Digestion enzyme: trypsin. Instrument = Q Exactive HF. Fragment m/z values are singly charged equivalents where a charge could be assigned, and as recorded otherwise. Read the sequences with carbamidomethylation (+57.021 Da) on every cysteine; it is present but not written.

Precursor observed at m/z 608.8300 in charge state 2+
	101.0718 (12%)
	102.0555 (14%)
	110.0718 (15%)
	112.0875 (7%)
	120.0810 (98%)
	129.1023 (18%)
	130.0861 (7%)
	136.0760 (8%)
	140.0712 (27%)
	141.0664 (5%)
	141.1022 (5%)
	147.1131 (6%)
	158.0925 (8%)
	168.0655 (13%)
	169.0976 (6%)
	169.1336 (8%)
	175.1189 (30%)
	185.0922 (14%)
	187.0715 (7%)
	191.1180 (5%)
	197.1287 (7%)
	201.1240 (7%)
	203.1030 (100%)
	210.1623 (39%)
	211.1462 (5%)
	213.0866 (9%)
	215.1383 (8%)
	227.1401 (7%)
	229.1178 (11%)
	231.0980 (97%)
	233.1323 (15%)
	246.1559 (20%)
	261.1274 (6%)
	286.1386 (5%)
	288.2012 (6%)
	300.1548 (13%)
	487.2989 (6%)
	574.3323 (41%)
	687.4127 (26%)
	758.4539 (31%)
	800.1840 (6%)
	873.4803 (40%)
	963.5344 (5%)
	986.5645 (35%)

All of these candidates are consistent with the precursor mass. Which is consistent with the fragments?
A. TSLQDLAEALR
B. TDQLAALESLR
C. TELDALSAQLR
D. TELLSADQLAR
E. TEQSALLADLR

Best fit: C

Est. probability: 99%
Peak assignments:
ion	m/z
Imm-Q	101.0718
Imm-E	102.0555
Imm-R-NH3	112.0875
y1-NH3+	158.0925
y1+	175.1189
DA internal	187.0715
LS internal	201.1240
a2+	203.1030
b2-H2O+	213.0866
LD internal	229.1178
b2+	231.0980
y2+	288.2012
LDA internal	300.1548
y4+	487.2989
y5+	574.3323
y6+	687.4127
y7+	758.4539
y8+	873.4803
y9+	986.5645